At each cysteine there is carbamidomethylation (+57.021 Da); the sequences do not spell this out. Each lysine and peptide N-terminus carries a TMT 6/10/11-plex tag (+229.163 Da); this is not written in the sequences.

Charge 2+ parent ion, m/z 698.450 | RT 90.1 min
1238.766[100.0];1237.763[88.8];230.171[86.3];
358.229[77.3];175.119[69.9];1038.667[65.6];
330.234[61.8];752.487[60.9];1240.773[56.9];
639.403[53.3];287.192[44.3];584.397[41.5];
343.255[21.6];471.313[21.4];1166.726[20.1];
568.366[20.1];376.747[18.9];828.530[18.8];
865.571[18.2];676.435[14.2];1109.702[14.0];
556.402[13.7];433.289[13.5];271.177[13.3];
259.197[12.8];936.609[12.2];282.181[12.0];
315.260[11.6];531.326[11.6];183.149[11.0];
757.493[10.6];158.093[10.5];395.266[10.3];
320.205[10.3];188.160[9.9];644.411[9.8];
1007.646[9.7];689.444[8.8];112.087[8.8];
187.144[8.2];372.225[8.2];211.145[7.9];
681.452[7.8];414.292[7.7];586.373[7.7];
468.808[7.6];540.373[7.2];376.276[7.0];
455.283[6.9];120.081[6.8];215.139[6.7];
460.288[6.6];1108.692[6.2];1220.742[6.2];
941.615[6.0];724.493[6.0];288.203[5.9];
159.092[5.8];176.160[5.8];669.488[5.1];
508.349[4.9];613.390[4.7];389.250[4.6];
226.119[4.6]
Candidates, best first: {"GAPIALIAATLR": "99%"}
Formula: C61[13C]4H115N16[15N]O16
Monoisotopic mass: 1394.8812 Da
Intensity explained: 63%
Source protein: Tyr recombinase domain-containing protein (Synpcc7942_1797, Q31M92)
Protein positions: 138-149
Taxon: Synechococcus elongatus
Precursor neutral mass: 1394.885 Da
Order not shown by the fragments: none
Assignments:
  112.087 immonium R-NH3
  158.093 y1-NH3
  175.119 y1
  183.149 internal-PI-CO
  187.144 internal-TL-CO
  211.145 internal-PI
  215.139 internal-TL
  230.171 whole tag
  259.197 a1
  271.177 y2-NH3
  282.181 internal-API
  287.192 b1
  288.203 y2
  330.234 a2
  358.229 b2
  372.225 y3-NH3
  389.250 y3
  395.266 internal-PIAL
  455.283 b3
  460.288 y4
  471.313 y9²⁺
  508.349 internal-PIALI
  531.326 y5
  540.373 a4
  568.366 b4
  639.403 b5
  644.411 y6
  689.444 p-H2O²⁺
  724.493 a6
  752.487 b6
  757.493 y7
  828.530 y8
  865.571 b7
  936.609 b8
  941.615 y9
  1007.646 b9
  1038.667 y10
  1108.692 b10
  1109.702 y11

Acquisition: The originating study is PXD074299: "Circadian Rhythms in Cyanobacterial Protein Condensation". Origin (species): Synechococcus elongatus PCC 7942 = FACHB-805. Recorded for this sample: strain: PCC 7942; time: dusk; extract: soluble supernatant fraction. Proteins were proteolysed with trypsin. Instrument: Orbitrap Fusion Lumos (fragmentation by HCD).